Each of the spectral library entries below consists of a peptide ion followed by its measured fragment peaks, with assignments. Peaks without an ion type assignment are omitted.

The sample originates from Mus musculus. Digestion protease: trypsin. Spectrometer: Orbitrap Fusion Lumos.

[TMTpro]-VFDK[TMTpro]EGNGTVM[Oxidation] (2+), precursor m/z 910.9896
1) [1655.920, 25] = b10
2) [1637.908, 10] = b10-H2O
3) [1627.926, 77] = a10
4) [1556.852, 64] = b9
5) [1538.839, 30] = b9-H2O
6) [1528.858, 34] = a9
7) [1455.806, 32] = b8
8) [1398.785, 36] = b7
9) [1370.791, 16] = a7
10) [1353.690, 22] = y10-CH4SO
11) [1284.741, 10] = b6
12) [1227.721, 37] = b5
13) [1199.727, 13] = a5
14) [1098.678, 15] = b4
15) [1091.596, 27] = y8-CH4SO
16) [824.444, 9] = internal FDK[TMTpro]E
17) [666.377, 100] = b3
18) [551.350, 23] = b2
19) [523.356, 13] = a2
20) [404.283, 95] = b1
21) [376.287, 44] = a1
22) [305.214, 51] = whole tag
23) [265.121, 16] = y2
24) [166.053, 26] = y1
Conf.: very high

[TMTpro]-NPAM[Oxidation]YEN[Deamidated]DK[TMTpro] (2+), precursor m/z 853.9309
1) [1288.601, 18] = y8
2) [1256.541, 5] = b8
3) [1224.604, 40] = y8-CH4SO
4) [1192.541, 10] = b8-CH4SO
5) [1141.511, 10] = b7
6) [1127.549, 4] = y7-CH4SO
7) [1120.512, 4] = y6
8) [1077.514, 16] = b7-CH4SO
9) [1056.513, 14] = y6-CH4SO
10) [1026.486, 8] = b6
11) [973.476, 18] = y5
12) [962.487, 12] = b6-CH4SO
13) [897.444, 4] = b5
14) [833.444, 7] = b5-CH4SO
15) [810.414, 15] = y4
16) [792.403, 3] = y4-H2O
17) [734.380, 8] = b4
18) [723.263, 3] = internal PAM[Oxidation]YEN[Deamidated]
19) [681.371, 40] = y3
20) [670.382, 12] = b4-CH4SO
21) [608.236, 2] = internal PAM[Oxidation]YE
22) [587.346, 24] = b3
23) [570.319, 2] = b3-NH3
24) [566.345, 59] = y2
25) [559.350, 6] = a3
26) [516.309, 7] = b2
27) [479.194, 2] = internal PAM[Oxidation]Y
28) [451.318, 40] = y1
29) [419.256, 100] = b1
30) [391.261, 20] = a1
31) [316.131, 4] = internal PAM[Oxidation]
32) [305.213, 15] = whole tag
Conf.: very high

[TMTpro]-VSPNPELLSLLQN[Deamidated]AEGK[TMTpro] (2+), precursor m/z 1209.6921
1) [1264.706, 43] = y9
2) [1241.708, 20] = b9
3) [1154.673, 31] = b8
4) [1064.592, 36] = y7
5) [1041.594, 39] = b7
6) [951.505, 39] = y6
7) [934.477, 20] = y6-NH3
8) [928.505, 42] = b6
9) [823.448, 58] = y5
10) [708.421, 77] = y4
11) [702.410, 47] = b4
12) [637.384, 24] = y3
13) [508.343, 34] = y2
14) [491.315, 71] = b2
15) [463.322, 13] = a2
16) [451.319, 24] = y1
17) [404.283, 100] = b1
18) [376.288, 26] = a1
19) [340.186, 15] = internal PEL
20) [305.215, 38] = whole tag
Conf.: very high

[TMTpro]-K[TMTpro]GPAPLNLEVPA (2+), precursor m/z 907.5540
1) [1628.000, 18] = b10
2) [1610.975, 3] = b10-NH3
3) [1599.998, 4] = a10
4) [1528.931, 100] = b9
5) [1511.903, 10] = b9-NH3
6) [1500.938, 13] = a9
7) [1399.889, 41] = b8
8) [1371.891, 9] = a8
9) [1286.805, 60] = b7
10) [1258.810, 6] = a7
11) [1172.762, 16] = b6
12) [1144.769, 6] = a6
13) [962.626, 40] = b4
14) [934.631, 6] = a4
15) [794.536, 5] = b2
16) [737.515, 16] = b1
17) [567.313, 6] = internal PLNLE
18) [325.187, 4] = internal PLN
19) [305.213, 3] = whole tag
20) [228.133, 3] = internal LN
21) [187.107, 28] = y2
Conf.: very high

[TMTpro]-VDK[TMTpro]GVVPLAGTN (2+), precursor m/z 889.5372
1) [1544.956, 3] = b10
2) [1487.937, 15] = b9
3) [1416.901, 19] = b8
4) [1388.905, 7] = a8
5) [1206.764, 100] = b6
6) [1178.769, 10] = a6
7) [1107.696, 61] = b5
8) [1079.701, 27] = a5
9) [1008.628, 8] = b4
10) [951.608, 4] = b3
11) [704.422, 3] = internal DK[TMTpro]GV
12) [688.463, 4] = internal K[TMTpro]GVV
13) [671.369, 2] = y7
14) [652.411, 7] = b7²⁺
15) [589.395, 2] = internal K[TMTpro]GV
16) [572.302, 17] = y6
17) [555.279, 3] = y6-NH3
18) [519.307, 13] = b2
19) [440.250, 3] = internal PLAGT
20) [404.281, 10] = b1
21) [362.164, 3] = y4
22) [344.154, 5] = y4-H2O
23) [305.213, 6] = whole tag
24) [282.180, 5] = internal PLA
25) [234.107, 2] = y2
26) [230.113, 3] = internal AGT
27) [211.143, 5] = internal PL
28) [183.148, 7] = internal PL-CO
Conf.: very high